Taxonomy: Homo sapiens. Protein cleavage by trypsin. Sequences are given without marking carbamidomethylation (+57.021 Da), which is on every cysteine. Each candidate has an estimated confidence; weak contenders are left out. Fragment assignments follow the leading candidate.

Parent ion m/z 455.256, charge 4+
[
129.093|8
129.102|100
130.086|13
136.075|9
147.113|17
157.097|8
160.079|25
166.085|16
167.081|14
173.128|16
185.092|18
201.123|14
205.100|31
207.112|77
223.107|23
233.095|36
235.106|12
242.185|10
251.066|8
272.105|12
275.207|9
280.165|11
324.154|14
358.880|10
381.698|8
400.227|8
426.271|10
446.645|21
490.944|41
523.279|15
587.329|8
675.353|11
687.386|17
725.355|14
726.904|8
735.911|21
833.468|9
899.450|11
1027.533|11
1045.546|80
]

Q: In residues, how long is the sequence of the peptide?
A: The peptide has 16 residues.

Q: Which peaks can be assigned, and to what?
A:
- 147.11: y_1
- 275.21: y_2
- 833.47: y_7
- 1045.55: y_9
- 523.28: y_9^2
- 587.33: y_10^2
- 687.39: y_12^2
- 735.91: y_13^2
- 490.94: y_13^3
- 201.12: b_2
- 129.10: y_1-H2O
- 130.09: y_1-NH3
- 1027.53: y_9-H2O
- 726.90: y_13-H2O^2
- 173.13: a_2
- 426.27: internal PSIK

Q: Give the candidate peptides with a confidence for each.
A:
  LSFPSIKPDTDQTLKK (0.99)

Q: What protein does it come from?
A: Zinc finger protein ubi-d4 (DPF2, Q92785), residues 93 to 108.

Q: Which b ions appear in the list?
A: b2.